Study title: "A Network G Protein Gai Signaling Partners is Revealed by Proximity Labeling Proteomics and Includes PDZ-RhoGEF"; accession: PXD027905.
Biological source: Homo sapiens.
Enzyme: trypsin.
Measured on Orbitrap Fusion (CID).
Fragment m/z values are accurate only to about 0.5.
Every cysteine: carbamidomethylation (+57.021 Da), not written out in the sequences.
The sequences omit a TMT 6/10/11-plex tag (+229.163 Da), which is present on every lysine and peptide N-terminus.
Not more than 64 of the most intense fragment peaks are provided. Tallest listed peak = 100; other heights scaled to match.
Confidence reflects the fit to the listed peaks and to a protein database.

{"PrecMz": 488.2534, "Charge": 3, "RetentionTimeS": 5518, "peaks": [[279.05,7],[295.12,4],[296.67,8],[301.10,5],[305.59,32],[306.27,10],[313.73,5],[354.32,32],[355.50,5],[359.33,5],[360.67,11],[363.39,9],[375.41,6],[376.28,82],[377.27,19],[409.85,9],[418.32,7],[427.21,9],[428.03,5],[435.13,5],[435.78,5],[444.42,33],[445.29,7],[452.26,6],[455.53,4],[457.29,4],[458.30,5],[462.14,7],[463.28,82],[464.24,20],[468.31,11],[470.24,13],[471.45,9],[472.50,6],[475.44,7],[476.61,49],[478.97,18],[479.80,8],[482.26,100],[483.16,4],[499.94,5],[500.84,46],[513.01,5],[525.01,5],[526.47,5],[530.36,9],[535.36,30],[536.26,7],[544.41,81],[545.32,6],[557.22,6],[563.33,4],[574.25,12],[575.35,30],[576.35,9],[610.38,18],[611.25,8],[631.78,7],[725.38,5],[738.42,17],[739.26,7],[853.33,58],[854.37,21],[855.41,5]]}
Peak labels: y1 +K (376.28), y2 +S (463.28), y3 +F (610.38), y4 +D (725.38), y4^2 (363.39), b3 +EES (575.35), b4 +Y (738.42), b5 +D (853.33), b5^2 (427.21), b6^2 +F (500.84), b7^2 +S (544.41), b2-18 (470.24), b4-18^2 (360.67), b7-18^2 (535.36), precursor-18^3 (482.26), y1+i (377.27), y2+i (464.24), b3+i (576.35), y3+i (611.25), b4+i (739.26), b5+i (854.37)
What it could be: {"EESYDFSK": "almost certain, 99%"}
Modified residues: only the fixed ones; Molecular formula: C60[13C]8H101N11[15N]2O22; Calculated mass: 1461.7393 Da; Bonds covered: 5 of 7; Source protein: Tight junction protein 2 (TJP2, Q9UDY2); Position in protein: 1004-1011; Observed mass: 1461.738 Da; Residues whose order the peaks leave open: E1-S3